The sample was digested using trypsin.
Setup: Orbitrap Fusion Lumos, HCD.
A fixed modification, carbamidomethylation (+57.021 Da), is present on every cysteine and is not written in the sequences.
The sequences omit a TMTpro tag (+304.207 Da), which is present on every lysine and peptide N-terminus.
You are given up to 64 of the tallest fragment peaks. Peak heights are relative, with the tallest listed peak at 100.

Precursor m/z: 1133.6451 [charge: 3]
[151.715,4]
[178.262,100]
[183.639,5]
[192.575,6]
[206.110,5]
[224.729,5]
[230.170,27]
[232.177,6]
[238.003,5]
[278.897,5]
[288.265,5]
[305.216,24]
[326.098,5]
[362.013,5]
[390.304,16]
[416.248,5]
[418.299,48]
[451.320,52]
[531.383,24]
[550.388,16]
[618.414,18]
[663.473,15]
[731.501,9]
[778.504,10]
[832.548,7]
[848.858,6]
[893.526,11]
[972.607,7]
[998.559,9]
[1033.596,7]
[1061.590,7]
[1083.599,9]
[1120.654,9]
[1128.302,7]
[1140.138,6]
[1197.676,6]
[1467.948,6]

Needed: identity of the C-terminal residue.
K (lysine).

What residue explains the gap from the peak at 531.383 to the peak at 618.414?
The gap comes to 87.031. The residue that fits is serine (S), residue mass 87.032.

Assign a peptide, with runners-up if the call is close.
- LISLTSALDDNKDGNINIDDLVK (confident)

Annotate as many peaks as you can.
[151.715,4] ?
[178.262,100] ?
[183.639,5] ?
[192.575,6] ?
[206.110,5] ?
[224.729,5] ?
[230.170,27] ?
[232.177,6] ?
[238.003,5] ?
[278.897,5] ?
[288.265,5] ?
[305.216,24] intact tag
[326.098,5] ?
[362.013,5] ?
[390.304,16] a1
[416.248,5] ?
[418.299,48] b1
[451.320,52] y1
[531.383,24] b2
[550.388,16] y2
[618.414,18] b3
[663.473,15] y3
[731.501,9] b4
[778.504,10] y4
[832.548,7] b5
[848.858,6] ?
[893.526,11] y5
[972.607,7] b7-H2O
[998.559,9] ?
[1033.596,7] y13^2
[1061.590,7] ?
[1083.599,9] b15^2
[1120.654,9] y7
[1128.302,7] ?
[1140.138,6] b16^2
[1197.676,6] ?
[1467.948,6] ?

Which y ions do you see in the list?
y1, y2, y3, y4, y5, y7 and y13.

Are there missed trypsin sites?
The sequence shows 1: after K12.